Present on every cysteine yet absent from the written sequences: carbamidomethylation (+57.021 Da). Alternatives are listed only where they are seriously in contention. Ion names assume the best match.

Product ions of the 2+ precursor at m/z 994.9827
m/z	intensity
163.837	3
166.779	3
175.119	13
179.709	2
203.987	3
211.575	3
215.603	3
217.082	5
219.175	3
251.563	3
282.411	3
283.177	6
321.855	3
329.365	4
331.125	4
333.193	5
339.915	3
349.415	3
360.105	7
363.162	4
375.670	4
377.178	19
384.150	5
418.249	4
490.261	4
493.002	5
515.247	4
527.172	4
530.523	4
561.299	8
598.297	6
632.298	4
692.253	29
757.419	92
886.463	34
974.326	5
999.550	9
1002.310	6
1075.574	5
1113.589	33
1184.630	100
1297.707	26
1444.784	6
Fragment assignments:
175.119  y1 +R
377.178  y3 +SD
490.261  y4 +L
561.299  y5 +A
757.419  y7 +PV
886.463  y8 +E
999.550  y9 +L
1113.589  y10 +N
1184.630  y11 +A
1297.707  y12 +I
1444.784  y13 +F
360.105  b3 +DED
692.253  b7
527.172  b6-H2O
217.082  a2
Putative IDs:
- DEDAGGFIANLEPVALSDR	99%
Modified residues: none
Calculated mass: 1987.9487 Da
Precursor error: +1.1 ppm
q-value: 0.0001
Protein: Exosome complex component RRP4 (Exosc2, Q8VBV3)
Protein's organism: Mus musculus
Order taken from the database: D1-D3, A4-G6, P13-V14, S17-D18

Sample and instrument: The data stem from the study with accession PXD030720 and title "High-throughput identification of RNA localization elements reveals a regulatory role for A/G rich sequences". The sample was prepared from Mus musculus. Recorded for this sample: material: RNA pull-down eluate from differentiated neuronal cell lysate; extract: desthiobiotinylated RNA affinity purification. Cleaved with trypsin. These spectra were measured on Q Exactive HF. Fragment peaks have been charge-reduced to 1+ wherever their charge could be determined.